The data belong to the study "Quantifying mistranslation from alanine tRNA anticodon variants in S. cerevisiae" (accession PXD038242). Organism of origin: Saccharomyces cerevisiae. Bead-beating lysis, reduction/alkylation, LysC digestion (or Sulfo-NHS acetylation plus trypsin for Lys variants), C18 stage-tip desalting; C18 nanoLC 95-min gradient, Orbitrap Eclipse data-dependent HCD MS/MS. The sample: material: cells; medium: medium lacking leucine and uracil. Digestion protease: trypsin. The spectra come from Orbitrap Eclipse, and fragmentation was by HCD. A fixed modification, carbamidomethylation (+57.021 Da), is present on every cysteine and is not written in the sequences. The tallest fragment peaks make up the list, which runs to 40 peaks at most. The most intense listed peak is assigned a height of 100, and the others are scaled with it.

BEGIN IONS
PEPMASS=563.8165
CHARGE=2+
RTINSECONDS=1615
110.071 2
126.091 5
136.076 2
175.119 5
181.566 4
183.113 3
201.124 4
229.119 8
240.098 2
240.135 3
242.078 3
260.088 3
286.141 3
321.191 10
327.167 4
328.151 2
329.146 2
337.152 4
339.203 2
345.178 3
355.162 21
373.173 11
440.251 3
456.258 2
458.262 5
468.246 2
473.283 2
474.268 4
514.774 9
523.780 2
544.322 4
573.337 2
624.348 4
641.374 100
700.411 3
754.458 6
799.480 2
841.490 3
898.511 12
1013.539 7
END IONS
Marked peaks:
y1 +R	175.119
y3 +K[+42.0106]Q	473.283
y4 +A	544.322
y5 +P	641.374
y5++	321.191
y6 +I	754.458
y7 +S	841.490
y8 +G	898.511
y9 +D	1013.539
b2 +LD	229.119
b3 +G	286.141
b4 +S	373.173
y3-NH3	456.258
y5-NH3	624.348
b4-H2O	355.162
b5-H2O	468.246
a2	201.124
a4	345.178
internal DGS-H2O	242.078
internal DGS	260.088
internal PAK[+42.0106]	339.203
imm. K(ac)-NH3	126.091
Assignment: LDGSIPAK[+42.0106]QR (prob. 99%)
Formula: C48H83N15O16 | Calculated mass: 1125.6142 Da | Error: +3.7 ppm | From protein: DNA repair and recombination protein RDH54 (RDH54, P38086) | Location: 711-720 | Taxon: Saccharomyces cerevisiae | Precursor neutral mass: 1125.618 Da | Order not fixed by the main ion series: K8-Q9